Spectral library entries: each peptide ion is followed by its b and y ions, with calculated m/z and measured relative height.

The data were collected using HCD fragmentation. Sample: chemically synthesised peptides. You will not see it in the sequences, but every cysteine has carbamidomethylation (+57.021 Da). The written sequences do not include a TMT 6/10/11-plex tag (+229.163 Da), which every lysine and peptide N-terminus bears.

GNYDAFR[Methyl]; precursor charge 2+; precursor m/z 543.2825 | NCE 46
189.13 | 94% y1 / 287.19 | 15% b1
336.20 | 6% y2 / 401.23 | 41% b2
407.24 | 55% y3 / 522.27 | 4% y4
564.30 | 22% b3 / 679.32 | 100% b4
685.33 | 2% y5 / 750.36 | 10% b5
799.37 | 2% y6

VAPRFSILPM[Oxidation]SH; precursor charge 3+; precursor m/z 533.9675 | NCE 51
156.08 | 100% y1 / 243.11 | 21% y2
327.22 | 9% b4++ / 329.24 | 24% b1
390.14 | 2% y3 / 400.28 | 38% b2
400.75 | 2% b5++ / 444.27 | 29% b6++
500.81 | 20% b7++ / 557.35 | 10% b8++
605.88 | 3% b9++ / 887.53 | 5% b6
1000.61 | 5% b7

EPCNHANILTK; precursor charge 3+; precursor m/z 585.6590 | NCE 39
359.21 | 44% b1 / 376.28 | 45% y1
434.20 | 100% b5++ / 456.27 | 3% b2
469.72 | 51% b6++ / 477.32 | 86% y2
513.32 | 2% y7++ / 526.74 | 80% b7++
583.28 | 10% b8++ / 590.41 | 76% y3
616.30 | 23% b3 / 639.83 | 2% b9++
698.88 | 5% y10++ / 703.49 | 22% y4
730.34 | 85% b4 / 817.53 | 33% y5
867.40 | 5% b5 / 888.57 | 15% y6
1052.48 | 1% b7

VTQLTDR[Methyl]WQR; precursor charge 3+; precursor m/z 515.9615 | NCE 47
175.12 | 100% y1 / 303.18 | 27% y2
329.24 | 75% b1 / 330.19 | 39% y4++
387.70 | 4% y5++ / 430.29 | 78% b2
489.26 | 49% y3 / 529.31 | 3% b7++
558.34 | 71% b3 / 609.32 | 7% y9++
659.37 | 7% y4 / 671.43 | 12% b4
887.50 | 8% b6

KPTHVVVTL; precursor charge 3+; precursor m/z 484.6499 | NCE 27
132.10 | 18% y1 / 233.15 | 65% y2
294.22 | 1% b1++ / 332.22 | 7% y3
393.27 | 1% b3++ / 461.80 | 68% b4++
511.33 | 70% b5++ / 560.87 | 100% b6++
587.43 | 1% b1 / 610.40 | 59% b7++
660.92 | 14% b8++

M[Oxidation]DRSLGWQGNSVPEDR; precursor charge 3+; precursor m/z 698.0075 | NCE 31
175.12 | 100% y1 / 258.62 | 6% y4++
290.15 | 97% y2 / 324.67 | 3% b3++
368.19 | 3% b4++ / 377.21 | 3% b1
419.19 | 1% y3 / 424.73 | 2% b5++
453.24 | 3% b6++ / 492.23 | 10% b2
501.24 | 1% y9++ / 516.24 | 49% y4
546.28 | 7% b7++ / 594.28 | 1% y10++
610.31 | 16% b8++ / 615.31 | 12% y5
638.82 | 5% b9++ / 648.33 | 4% b3
695.84 | 8% b10++ / 702.34 | 13% y6
739.36 | 32% b11++ / 788.89 | 37% b12++
800.89 | 28% y14++ / 816.38 | 11% y7
837.42 | 2% b13++ / 858.41 | 19% y15++
873.41 | 41% y8 / 901.94 | 38% b14++
905.47 | 4% b6 / 959.45 | 40% b15++
1001.46 | 13% y9 / 1091.55 | 2% b7
1187.54 | 3% y10 / 1219.61 | 2% b8
1244.57 | 5% y11 / 1357.65 | 6% y12
1444.68 | 2% y13 / 1576.77 | 2% b12

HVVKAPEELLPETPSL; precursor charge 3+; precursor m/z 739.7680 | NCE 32
219.13 | 8% y2 / 316.19 | 58% y3
367.23 | 4% b1 / 417.23 | 8% y4
461.82 | 3% b4++ / 466.30 | 3% b2
497.33 | 6% b5++ / 565.37 | 2% b3
610.38 | 4% b7++ / 643.33 | 7% y6
674.90 | 23% b8++ / 731.45 | 60% b9++
787.99 | 100% b10++ / 836.51 | 2% b11++
901.03 | 13% b12++ / 951.56 | 8% b13++
993.66 | 2% b5 / 1574.97 | 1% b10

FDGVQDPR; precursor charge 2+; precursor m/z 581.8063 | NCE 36
175.12 | 13% y1 / 272.17 | 100% y2
377.24 | 4% b1 / 492.27 | 12% b2
549.29 | 4% b3 / 648.36 | 6% b4
671.35 | 1% y6 / 776.41 | 5% b5
891.44 | 49% b6

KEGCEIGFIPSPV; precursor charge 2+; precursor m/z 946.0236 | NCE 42
215.14 | 100% y2 / 302.17 | 9% y3
399.22 | 3% y4 / 587.43 | 9% b1
588.33 | 15% b6++ / 616.84 | 45% b7++
690.37 | 6% b8++ / 716.47 | 5% b2
773.49 | 2% b3 / 933.52 | 2% b4
1062.57 | 10% b5 / 1175.65 | 4% b6
1232.67 | 9% b7 / 1379.74 | 3% b8